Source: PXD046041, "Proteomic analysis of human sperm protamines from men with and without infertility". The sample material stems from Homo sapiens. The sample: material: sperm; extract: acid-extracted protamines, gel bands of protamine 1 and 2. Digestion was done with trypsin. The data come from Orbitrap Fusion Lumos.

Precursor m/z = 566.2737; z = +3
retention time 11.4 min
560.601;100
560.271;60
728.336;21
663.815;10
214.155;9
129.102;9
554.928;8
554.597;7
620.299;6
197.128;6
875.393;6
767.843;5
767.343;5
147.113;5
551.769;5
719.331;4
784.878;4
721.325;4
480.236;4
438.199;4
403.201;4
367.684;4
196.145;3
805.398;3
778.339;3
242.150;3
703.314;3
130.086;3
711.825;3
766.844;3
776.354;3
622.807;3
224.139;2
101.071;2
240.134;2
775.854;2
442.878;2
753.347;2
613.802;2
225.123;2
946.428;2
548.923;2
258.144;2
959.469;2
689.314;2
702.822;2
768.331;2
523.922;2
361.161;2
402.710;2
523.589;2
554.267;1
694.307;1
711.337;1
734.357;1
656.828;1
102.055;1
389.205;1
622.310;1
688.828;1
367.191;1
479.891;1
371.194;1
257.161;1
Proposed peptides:
1) QLESHRAPGPSTC(cam)Q(deam)K: 65%
2) anything else: 35%
Neutral mass: 1695.799 Da
Labelled peaks: 101.07 [a_1] | 102.06 [immonium E] | 129.10 [y_1-H2O] | 130.09 [y_1-NH3] | 147.11 [y_1] | 214.16 [a_2] | 224.14 [b_2-H2O] | 225.12 [b_2-NH3] | 242.15 [b_2] | 258.14 [y_2-H2O] | 361.16 [y_6²⁺] | 367.19 [b_6-H2O²⁺] | 367.68 [b_6-NH3²⁺] | 371.19 [b_3] | 402.71 [b_7-H2O²⁺] | 403.20 [b_7-NH3²⁺] | 438.20 [y_8²⁺] | 442.88 [y_12³⁺] | 480.24 [b_9-NH3²⁺] | 523.59 [y_14³⁺] | 523.92 [y_14³⁺ iso1] | 551.77 [y_10²⁺] | 560.27 [precursor-H2O³⁺] | 560.60 [precursor-NH3³⁺] | 620.30 [y_11²⁺] | 622.31 [b_12-H2O²⁺] | 622.81 [b_12-NH3²⁺] | 663.82 [y_12²⁺] | 702.82 [b_13-NH3²⁺] | 703.31 [y_6-H2O] | 711.34 [b_13²⁺] | 719.33 [y_13-H2O²⁺] | 721.33 [y_6] | 728.34 [y_13²⁺] | 734.36 [b_6-NH3] | 766.84 [b_14-H2O²⁺] | 767.34 [b_14-NH3²⁺] | 767.84 [b_14-NH3²⁺ iso1] | 775.85 [b_14²⁺] | 776.35 [b_14²⁺ iso1] | 778.34 [y_7] | 784.88 [y_14²⁺] | 805.40 [b_7-NH3] | 875.39 [y_8] | 946.43 [y_9] | 959.47 [b_9-NH3]